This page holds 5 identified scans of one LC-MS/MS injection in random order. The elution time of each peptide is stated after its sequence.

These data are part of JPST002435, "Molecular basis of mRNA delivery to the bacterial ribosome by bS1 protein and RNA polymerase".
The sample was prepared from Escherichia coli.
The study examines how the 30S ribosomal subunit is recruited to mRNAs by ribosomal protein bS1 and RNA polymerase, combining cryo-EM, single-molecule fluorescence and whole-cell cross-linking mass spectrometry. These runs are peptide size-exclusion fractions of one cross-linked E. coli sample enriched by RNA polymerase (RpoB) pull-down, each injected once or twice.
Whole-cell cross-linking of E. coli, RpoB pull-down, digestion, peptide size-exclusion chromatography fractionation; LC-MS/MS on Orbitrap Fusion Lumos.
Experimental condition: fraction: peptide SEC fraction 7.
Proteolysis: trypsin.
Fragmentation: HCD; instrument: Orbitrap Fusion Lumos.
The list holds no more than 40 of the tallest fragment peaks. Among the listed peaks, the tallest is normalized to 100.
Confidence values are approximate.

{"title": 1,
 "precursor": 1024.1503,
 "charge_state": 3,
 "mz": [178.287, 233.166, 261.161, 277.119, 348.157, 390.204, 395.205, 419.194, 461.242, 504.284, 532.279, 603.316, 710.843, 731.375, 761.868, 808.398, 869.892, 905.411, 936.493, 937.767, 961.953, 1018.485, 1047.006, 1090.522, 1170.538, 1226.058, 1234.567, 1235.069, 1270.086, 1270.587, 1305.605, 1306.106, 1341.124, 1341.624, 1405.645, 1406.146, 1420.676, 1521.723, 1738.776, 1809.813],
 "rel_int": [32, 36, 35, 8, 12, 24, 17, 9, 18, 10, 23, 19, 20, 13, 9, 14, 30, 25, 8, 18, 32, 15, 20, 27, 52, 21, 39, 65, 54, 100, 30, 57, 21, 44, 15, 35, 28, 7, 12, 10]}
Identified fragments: y3 at 395.205, y7 at 808.398, y8 at 936.493, y12 at 1420.676, y12(2+) at 710.843, y13 at 1521.723, y15 at 1738.776, y15(2+) at 869.892, y16 at 1809.813, y16(2+) at 905.411, y17(2+) at 961.953, y19(2+) at 1047.006, y20(2+) at 1090.522, y21(2+) at 1170.538, y22(2+) at 1234.567, y23(2+) at 1270.086, y24(2+) at 1305.605, y25(2+) at 1341.124, y26(2+) at 1405.645, b2 at 261.161, b3 at 390.204, b4 at 461.242, b5 at 532.279, b6 at 603.316, b7 at 731.375, y22-17(2+) at 1226.058, a2 at 233.166, a5 at 504.284, int(FE) at 277.119, int(FEA) at 348.157, int(FEAA) at 419.194, y22(2+) 13C at 1235.069, y23(2+) 13C at 1270.587, y24(2+) 13C at 1306.106, y25(2+) 13C at 1341.624, y26(2+) 13C at 1406.146
Assignment: LFEAAAQC[Carbamidomethyl]SGILAGC[Carbamidomethyl]TPEEEKGLQDYGR - 99%
tR = 55.3 min

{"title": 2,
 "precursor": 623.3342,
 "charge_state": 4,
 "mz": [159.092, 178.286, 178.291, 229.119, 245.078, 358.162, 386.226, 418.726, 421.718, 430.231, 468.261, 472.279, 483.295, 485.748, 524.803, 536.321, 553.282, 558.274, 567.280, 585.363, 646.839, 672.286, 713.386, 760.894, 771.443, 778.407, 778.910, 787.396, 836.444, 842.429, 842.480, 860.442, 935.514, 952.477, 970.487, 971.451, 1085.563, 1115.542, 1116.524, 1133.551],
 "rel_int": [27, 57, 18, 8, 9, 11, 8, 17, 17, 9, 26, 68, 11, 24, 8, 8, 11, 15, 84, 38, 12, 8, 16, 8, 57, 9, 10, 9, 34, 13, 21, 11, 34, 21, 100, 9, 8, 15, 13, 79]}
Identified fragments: y4 at 472.279, y5 at 585.363, y6 at 771.443, y6(2+) at 386.226, y7 at 842.480, y9 at 1085.563, y13(2+) at 778.407, b5 at 536.321, b7 at 836.444, b7(2+) at 418.726, b8 at 935.514, b8(2+) at 468.261, b9(2+) at 524.803, b11(2+) at 646.839, b13(2+) at 760.894, b15(2+) at 860.442, int(LD) at 229.119, int(DE) at 245.078, int(LDE) at 358.162, imm. W at 159.092, y13(2+) 13C at 778.910
Assignment: AIHTLWNVLDELDQAWLPVEK - 99%
tR = 98.3 min

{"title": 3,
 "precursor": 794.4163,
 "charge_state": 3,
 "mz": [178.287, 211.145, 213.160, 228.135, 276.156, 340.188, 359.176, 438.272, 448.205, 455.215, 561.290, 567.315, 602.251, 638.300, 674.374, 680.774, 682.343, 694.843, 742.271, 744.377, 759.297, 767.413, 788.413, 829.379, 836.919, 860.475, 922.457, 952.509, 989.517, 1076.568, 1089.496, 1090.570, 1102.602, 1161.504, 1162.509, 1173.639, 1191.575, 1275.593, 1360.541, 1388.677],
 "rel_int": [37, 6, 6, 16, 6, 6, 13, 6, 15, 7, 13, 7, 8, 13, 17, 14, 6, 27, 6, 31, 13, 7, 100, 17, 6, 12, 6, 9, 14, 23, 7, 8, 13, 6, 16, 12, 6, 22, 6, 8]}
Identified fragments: y2 at 276.156, y4 at 448.205, y5 at 561.290, y6 at 674.374, y8 at 860.475, y9 at 989.517, y10 at 1102.602, y11 at 1173.639, y17(2+) at 952.509, y19(2+) at 1076.568, b10-17 at 1191.575, p-18(3+) at 788.413, int(VL) at 213.160
Assignment: QTTFNDM[Oxidation]IKIALESVLLGDKE - 99%
tR = 87.9 min

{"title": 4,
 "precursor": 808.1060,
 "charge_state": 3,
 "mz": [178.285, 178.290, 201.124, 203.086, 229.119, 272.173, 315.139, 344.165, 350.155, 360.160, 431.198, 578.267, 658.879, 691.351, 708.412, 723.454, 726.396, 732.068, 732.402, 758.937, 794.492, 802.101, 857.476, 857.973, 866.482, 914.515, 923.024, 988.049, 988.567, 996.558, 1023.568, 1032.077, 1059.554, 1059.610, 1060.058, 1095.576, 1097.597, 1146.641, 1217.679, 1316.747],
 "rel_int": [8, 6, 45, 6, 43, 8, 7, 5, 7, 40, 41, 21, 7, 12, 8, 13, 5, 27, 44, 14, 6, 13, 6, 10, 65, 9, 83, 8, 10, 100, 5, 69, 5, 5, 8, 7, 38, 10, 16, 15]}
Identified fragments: y2 at 272.173, y6 at 723.454, y7 at 794.492, y9 at 988.567, y10 at 1059.610, y11 at 1146.641, y12 at 1217.679, y13 at 1316.747, y13(2+) at 658.879, y14(2+) at 708.412, y15(2+) at 758.937, y17(2+) at 866.482, y18(2+) at 923.024, y19(2+) at 996.558, y20(2+) at 1032.077, y21(2+) at 1097.597, y21(3+) at 732.068, b2 at 229.119, b3 at 360.160, b4 at 431.198, b5 at 578.267, b6 at 691.351, y17-18(2+) at 857.476, y17-17(2+) at 857.973, y19-17(2+) at 988.049, y20-17(2+) at 1023.568, a2 at 201.124, p-18(3+) at 802.101, int(MA) at 203.086, int(MAF) at 350.155, y21(3+) 13C at 732.402
Assignment: DIMAFLNTTVVASAGHAPQILPR - 99%
tR = 86.4 min

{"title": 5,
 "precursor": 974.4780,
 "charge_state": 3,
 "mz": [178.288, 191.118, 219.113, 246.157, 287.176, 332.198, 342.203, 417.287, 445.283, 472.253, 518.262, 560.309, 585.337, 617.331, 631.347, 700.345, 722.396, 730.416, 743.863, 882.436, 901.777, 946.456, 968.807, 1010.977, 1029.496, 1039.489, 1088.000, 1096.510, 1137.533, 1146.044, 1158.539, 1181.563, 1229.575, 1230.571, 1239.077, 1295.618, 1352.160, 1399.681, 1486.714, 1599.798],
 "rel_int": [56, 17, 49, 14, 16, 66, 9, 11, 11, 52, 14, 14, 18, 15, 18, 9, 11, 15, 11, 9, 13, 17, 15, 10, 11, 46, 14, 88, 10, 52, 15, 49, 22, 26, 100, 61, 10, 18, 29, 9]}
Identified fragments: y2 at 246.157, y4 at 472.253, y5 at 585.337, y6 at 722.396, y8 at 1029.496, y9 at 1158.539, y10 at 1229.575, y12 at 1399.681, y12(2+) at 700.345, y13 at 1486.714, y13(2+) at 743.863, y14 at 1599.798, y16(2+) at 946.456, y17(2+) at 1010.977, y18(2+) at 1039.489, y19(2+) at 1096.510, y20(2+) at 1146.044, y21(2+) at 1181.563, y22(2+) at 1239.077, y23(2+) at 1295.618, y24(2+) at 1352.160, y24(3+) at 901.777, b2 at 219.113, b3 at 332.198, b4 at 445.283, b5 at 560.309, b6 at 631.347, b7 at 730.416, y19-17(2+) at 1088.000, y20-17(2+) at 1137.533, y22-17(2+) at 1230.571, a2 at 191.118, a4 at 417.287, p-17(3+) at 968.807, int(IID) at 342.203
Assignment: FAIIDAVNGEEYLSGLAEC[Carbamidomethyl]FHLPEAR - 99%
tR = 95.4 min